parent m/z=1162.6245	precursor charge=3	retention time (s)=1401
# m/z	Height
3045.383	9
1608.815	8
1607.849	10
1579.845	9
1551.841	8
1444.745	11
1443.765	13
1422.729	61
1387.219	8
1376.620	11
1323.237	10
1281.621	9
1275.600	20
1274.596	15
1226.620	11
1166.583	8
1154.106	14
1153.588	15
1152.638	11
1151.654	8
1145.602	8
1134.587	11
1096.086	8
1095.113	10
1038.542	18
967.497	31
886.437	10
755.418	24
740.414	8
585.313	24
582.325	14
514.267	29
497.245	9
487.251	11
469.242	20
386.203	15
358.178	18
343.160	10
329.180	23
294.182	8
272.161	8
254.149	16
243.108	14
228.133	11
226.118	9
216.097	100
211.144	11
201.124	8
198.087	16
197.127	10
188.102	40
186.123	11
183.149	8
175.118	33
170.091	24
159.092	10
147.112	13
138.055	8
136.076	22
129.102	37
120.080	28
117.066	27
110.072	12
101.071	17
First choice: (+57.02)-SALGTLNQNDLLLLNGALGKPVSTAPDAVAPQNR
Probability: 0.40
Other candidates: -
Observed mass: 3484.852 Da
Matched peaks: {"175.118": "y1", "514.267": "y4", "585.313": "y5", "755.418": "y7", "967.497": "y9", "1038.542": "y10", "1226.620": "y12", "1422.729": "y14", "1607.849": "y16", "1095.113": "y22++", "1151.654": "y23++", "1443.765": "y28++", "216.097": "b2", "329.180": "b3", "386.203": "b4", "487.251": "b5", "497.245": "y4-NH3", "198.087": "b2-H2O", "469.242": "b5-H2O", "582.325": "b6-H2O", "1166.583": "b11-H2O", "117.066": "a1", "188.102": "a2", "186.123": "int(GK)", "197.127": "int(PV)", "226.118": "int(PQ)", "228.133": "int(LN)", "243.108": "int(NQ)", "254.149": "int(LGT-H2O)", "272.161": "int(LGT)", "343.160": "int(NDL)", "101.071": "immonium Q"}

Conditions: The digesting enzyme was trypsin. Instrument: Q Exactive HF, HCD.